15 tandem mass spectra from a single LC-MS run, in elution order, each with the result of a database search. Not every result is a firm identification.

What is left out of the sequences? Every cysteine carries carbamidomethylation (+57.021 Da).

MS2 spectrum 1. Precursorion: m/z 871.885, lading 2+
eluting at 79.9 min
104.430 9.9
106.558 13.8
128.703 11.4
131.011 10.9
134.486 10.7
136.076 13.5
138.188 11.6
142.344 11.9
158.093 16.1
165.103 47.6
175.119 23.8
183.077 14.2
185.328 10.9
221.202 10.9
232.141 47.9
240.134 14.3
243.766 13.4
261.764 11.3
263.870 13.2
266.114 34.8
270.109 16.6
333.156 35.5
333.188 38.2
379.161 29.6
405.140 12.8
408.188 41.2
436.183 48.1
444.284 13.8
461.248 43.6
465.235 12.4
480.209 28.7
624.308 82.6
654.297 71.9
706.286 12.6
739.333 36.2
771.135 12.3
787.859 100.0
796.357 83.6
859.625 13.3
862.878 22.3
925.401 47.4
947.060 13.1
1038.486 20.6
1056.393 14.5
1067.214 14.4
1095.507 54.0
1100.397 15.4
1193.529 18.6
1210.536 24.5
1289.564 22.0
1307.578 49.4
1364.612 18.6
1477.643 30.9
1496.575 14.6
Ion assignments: none made
Best match: not identified
Observed mass: 1741.755 Da

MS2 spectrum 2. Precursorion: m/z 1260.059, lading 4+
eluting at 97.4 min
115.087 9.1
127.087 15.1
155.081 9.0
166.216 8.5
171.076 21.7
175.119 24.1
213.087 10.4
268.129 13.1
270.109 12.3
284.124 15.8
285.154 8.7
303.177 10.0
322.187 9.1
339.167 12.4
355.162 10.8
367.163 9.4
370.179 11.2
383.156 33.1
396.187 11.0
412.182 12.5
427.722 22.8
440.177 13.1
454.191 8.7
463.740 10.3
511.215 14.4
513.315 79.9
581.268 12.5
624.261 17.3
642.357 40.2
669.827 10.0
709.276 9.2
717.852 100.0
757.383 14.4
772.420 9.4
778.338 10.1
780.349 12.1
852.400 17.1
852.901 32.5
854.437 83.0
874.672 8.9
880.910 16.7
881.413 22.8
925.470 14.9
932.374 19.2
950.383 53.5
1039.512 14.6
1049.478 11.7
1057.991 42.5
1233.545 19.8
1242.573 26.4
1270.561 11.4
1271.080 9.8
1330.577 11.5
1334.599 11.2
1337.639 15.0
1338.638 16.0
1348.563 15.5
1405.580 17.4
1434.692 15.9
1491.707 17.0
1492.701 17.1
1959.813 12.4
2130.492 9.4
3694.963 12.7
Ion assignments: none made
Best match: no confident match
Observed mass: 5036.207 Da

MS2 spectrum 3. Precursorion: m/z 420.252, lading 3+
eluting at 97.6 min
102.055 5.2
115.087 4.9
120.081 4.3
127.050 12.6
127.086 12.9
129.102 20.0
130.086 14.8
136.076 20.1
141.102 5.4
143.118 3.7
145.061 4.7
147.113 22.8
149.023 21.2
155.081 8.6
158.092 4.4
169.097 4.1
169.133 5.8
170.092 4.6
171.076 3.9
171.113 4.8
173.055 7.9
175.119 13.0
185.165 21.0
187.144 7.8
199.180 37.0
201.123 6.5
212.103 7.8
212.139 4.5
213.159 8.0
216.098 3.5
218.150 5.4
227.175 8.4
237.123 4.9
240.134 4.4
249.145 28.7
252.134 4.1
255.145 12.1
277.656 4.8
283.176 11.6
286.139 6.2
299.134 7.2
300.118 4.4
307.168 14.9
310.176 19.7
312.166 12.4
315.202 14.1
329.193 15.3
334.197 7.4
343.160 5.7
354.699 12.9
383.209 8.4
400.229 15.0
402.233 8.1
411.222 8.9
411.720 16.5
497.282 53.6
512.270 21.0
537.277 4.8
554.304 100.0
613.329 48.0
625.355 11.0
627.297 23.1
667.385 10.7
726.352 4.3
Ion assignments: none made
Best match: unidentified
Observed mass: 1257.734 Da
Seems to contain ions of: GDIGPAGPR/2 at m/z 420.22, with 173.06 is b2; 175.12 is y1; 286.14 is b3; 329.19 is y3; 343.16 is b4; 400.23 is y4; 497.28 is y5; 554.30 is y6; 667.39 is y7

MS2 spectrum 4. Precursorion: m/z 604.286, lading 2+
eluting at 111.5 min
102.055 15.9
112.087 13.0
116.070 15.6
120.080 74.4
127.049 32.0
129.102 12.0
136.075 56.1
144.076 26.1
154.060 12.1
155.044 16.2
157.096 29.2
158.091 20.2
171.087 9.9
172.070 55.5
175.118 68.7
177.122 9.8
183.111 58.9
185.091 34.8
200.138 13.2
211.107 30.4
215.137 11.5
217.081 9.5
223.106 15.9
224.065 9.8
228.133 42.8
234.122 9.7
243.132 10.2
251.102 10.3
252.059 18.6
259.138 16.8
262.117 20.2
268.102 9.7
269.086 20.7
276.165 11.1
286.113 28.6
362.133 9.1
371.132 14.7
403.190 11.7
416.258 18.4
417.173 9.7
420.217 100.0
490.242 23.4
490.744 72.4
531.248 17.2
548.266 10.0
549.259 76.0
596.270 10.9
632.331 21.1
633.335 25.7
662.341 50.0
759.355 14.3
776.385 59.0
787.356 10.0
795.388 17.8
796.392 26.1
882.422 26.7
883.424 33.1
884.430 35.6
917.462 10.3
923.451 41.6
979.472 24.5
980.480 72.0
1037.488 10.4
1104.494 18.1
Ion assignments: none made
Best match: no reliable match
Observed mass: 1206.557 Da

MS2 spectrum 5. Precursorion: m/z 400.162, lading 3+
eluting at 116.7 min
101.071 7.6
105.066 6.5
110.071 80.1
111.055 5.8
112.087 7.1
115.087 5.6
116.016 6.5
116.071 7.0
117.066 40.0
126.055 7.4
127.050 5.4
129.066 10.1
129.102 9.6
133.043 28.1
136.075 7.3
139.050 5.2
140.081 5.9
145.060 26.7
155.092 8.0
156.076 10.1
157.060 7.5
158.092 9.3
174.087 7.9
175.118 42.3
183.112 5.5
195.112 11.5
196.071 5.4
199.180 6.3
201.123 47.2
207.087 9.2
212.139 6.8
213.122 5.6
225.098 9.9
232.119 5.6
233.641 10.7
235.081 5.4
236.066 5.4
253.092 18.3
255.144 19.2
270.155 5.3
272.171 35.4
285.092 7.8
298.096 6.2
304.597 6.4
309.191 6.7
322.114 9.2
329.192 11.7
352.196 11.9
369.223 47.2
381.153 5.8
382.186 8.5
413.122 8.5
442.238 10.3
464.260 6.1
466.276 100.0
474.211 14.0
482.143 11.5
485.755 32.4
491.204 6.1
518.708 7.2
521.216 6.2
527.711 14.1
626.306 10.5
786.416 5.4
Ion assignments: none made
Best match: no peptide assigned
Observed mass: 1197.464 Da

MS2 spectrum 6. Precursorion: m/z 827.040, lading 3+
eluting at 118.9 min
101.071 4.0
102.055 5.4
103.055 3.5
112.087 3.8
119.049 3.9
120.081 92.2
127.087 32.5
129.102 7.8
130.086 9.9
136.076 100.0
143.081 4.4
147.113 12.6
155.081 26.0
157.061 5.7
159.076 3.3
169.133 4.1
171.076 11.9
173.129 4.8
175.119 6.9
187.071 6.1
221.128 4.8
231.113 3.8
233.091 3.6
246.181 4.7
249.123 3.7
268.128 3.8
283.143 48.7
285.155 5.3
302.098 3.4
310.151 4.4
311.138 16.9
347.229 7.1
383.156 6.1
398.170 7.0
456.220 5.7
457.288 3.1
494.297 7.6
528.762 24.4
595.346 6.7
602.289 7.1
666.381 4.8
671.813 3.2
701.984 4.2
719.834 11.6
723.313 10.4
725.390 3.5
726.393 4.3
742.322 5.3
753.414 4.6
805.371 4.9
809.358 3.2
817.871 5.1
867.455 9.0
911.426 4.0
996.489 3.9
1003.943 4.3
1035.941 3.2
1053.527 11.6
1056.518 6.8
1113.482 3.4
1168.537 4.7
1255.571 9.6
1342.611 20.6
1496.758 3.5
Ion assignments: none made
Best match: unassigned
Observed mass: 2478.098 Da
Seems to contain ions of: FYSSDGENSATFTVK/2 at m/z 826.88, with 147.11 is y1; 246.18 is y2; 311.14 is b2; 347.23 is y3; 398.17 is b3; 494.30 is y4; 595.35 is y5; 666.38 is y6; 753.41 is y7; 867.46 is y8; 1053.53 is y10; 1342.61 is y13

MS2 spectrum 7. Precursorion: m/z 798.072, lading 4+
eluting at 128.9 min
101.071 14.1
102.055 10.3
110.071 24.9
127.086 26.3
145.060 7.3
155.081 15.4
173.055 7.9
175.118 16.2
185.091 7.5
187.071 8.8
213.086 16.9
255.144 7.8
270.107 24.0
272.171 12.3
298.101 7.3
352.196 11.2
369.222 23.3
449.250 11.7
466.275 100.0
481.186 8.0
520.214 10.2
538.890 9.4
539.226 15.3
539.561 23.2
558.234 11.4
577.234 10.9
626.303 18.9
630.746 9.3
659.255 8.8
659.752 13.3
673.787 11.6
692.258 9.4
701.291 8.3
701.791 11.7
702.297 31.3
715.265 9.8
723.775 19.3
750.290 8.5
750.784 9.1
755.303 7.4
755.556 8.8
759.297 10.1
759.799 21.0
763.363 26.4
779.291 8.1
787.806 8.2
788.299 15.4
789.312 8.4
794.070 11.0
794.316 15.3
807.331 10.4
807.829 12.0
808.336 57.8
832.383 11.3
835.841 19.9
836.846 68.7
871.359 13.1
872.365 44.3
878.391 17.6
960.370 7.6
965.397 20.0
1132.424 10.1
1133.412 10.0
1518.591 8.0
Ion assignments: none made
Best match: unknown
Observed mass: 3188.259 Da

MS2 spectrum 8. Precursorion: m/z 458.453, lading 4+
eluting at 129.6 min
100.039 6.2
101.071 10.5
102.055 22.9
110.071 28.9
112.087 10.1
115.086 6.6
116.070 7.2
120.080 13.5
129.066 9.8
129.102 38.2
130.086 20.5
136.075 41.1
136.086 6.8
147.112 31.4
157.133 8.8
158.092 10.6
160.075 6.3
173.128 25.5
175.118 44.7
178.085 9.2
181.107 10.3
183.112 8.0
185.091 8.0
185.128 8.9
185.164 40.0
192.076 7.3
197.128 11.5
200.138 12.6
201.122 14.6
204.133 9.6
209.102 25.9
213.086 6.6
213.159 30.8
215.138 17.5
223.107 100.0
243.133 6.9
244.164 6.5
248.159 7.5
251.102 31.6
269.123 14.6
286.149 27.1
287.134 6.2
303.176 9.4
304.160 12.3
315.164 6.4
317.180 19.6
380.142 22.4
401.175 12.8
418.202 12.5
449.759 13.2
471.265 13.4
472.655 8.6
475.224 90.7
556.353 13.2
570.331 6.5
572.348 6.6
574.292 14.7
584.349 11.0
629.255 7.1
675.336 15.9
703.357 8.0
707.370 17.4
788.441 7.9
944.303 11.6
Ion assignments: none made
Best match: no reliable match
Observed mass: 1829.783 Da

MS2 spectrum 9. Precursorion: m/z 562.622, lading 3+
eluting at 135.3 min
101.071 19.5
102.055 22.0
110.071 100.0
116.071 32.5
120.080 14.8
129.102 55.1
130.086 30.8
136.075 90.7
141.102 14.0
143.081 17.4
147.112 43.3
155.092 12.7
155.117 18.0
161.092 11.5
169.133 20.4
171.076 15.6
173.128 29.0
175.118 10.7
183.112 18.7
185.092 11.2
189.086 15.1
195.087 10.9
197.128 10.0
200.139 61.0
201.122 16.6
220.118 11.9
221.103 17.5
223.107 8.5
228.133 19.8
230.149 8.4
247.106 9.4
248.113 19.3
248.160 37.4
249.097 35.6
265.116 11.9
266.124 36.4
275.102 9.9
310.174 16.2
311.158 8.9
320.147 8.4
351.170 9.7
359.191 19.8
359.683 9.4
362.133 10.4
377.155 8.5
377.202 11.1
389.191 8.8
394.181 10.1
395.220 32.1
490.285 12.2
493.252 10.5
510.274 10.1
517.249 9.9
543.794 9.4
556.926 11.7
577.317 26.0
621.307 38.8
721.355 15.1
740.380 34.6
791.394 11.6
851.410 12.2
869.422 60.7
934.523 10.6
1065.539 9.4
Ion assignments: none made
Best match: no reliable match
Observed mass: 1684.844 Da

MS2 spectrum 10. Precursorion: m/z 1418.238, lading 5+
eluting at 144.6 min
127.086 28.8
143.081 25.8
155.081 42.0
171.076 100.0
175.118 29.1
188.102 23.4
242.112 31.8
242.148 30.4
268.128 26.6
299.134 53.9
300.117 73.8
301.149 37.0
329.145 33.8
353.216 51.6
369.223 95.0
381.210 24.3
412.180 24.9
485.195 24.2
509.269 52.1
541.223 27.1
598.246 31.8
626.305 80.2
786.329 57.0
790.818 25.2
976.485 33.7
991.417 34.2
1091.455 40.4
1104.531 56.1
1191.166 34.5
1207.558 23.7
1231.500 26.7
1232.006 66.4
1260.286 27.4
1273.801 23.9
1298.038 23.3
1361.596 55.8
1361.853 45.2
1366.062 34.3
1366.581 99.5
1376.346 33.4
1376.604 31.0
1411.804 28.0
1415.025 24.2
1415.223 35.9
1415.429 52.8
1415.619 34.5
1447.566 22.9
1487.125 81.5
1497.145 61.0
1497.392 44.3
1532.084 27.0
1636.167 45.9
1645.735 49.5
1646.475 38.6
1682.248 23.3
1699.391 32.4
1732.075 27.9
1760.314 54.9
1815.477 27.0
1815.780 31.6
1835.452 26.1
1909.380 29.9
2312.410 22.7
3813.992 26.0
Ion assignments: none made
Best match: unidentified
Observed mass: 7086.154 Da

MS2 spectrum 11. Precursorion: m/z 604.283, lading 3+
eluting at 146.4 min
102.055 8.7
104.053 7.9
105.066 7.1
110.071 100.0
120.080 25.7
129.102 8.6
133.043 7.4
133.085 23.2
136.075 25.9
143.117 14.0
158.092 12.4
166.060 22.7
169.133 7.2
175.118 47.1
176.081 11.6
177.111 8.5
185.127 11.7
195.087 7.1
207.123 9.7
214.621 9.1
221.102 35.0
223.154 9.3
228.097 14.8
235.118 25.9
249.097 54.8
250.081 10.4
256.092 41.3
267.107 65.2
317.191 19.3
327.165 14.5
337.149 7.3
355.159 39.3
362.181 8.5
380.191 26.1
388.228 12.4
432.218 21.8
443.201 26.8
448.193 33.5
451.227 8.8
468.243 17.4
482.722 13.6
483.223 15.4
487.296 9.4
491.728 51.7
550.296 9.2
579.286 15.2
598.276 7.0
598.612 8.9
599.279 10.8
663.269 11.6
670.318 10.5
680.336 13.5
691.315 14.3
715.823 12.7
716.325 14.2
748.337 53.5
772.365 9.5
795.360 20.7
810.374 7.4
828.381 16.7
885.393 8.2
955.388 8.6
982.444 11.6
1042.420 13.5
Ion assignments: none made
Best match: unidentified
Observed mass: 1809.827 Da

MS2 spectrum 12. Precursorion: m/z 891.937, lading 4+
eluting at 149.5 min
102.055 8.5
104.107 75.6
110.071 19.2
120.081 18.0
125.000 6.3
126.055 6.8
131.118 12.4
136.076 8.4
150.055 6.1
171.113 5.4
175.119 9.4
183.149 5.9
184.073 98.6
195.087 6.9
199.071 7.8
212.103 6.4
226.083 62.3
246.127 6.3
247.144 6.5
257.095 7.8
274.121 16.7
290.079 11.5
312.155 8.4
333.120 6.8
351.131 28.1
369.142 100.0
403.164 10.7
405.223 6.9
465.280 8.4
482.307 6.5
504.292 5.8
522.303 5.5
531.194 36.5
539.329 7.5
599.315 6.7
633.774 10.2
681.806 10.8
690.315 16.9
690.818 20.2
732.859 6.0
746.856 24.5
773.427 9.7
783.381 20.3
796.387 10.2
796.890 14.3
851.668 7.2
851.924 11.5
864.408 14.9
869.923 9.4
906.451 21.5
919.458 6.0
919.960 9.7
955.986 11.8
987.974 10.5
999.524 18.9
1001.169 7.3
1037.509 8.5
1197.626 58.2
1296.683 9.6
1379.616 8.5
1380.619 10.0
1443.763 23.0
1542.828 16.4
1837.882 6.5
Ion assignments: none made
Best match: no reliable match
Observed mass: 3563.719 Da

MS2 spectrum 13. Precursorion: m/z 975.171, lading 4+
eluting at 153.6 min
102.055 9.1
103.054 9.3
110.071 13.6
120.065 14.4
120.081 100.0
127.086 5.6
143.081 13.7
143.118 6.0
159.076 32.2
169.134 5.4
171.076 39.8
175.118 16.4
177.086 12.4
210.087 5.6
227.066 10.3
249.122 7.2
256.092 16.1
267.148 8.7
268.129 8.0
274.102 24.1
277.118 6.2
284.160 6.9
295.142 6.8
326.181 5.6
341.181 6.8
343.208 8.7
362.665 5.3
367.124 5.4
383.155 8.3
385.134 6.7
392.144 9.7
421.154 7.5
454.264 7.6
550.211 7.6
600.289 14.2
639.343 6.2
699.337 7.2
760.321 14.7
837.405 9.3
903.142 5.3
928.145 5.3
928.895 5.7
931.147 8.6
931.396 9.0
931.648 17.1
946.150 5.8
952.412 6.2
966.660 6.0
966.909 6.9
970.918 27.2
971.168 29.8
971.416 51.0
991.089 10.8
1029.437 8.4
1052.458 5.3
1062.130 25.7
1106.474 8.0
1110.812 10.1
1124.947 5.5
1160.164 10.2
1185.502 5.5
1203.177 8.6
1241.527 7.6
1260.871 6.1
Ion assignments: none made
Best match: none found
Observed mass: 3896.655 Da

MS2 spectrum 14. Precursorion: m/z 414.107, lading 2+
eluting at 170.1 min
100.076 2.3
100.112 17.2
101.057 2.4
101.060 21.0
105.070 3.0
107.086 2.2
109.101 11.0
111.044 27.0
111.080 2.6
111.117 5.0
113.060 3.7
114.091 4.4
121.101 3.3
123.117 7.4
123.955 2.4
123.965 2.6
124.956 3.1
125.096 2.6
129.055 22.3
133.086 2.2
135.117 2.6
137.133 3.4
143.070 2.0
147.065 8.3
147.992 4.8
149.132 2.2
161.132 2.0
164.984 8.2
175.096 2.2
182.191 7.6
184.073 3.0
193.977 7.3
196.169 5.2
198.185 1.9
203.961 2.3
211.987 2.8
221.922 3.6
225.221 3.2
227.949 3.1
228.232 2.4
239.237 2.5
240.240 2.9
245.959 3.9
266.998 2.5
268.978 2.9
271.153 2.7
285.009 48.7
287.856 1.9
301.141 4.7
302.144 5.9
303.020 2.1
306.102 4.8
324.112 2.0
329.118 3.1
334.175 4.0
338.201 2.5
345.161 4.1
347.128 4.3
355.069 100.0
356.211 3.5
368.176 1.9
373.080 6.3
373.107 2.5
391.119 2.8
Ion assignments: none made
Best match: no confident match
Observed mass: 826.199 Da

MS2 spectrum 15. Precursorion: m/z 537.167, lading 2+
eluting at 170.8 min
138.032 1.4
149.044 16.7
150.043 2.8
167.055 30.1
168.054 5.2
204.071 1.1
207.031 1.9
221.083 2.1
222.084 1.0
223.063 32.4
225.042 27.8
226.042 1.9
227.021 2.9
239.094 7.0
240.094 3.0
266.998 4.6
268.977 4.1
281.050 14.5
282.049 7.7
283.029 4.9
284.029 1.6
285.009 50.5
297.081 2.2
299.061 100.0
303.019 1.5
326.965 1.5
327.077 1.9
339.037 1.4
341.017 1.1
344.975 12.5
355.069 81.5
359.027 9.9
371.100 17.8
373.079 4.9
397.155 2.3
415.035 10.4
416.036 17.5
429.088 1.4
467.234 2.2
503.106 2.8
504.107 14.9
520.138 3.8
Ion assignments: none made
Best match: no confident match
Observed mass: 1072.319 Da

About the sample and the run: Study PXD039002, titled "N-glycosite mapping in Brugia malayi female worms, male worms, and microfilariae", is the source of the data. Organism(s): Brugia malayi. Recorded for this sample: material: whole worms; time: adult male; treatment: PNGase F deglycosylation in 18O water; extract: total tryptic peptides (no enrichment). Enzymatic digestion was performed using trypsin. Instrument | Q Exactive.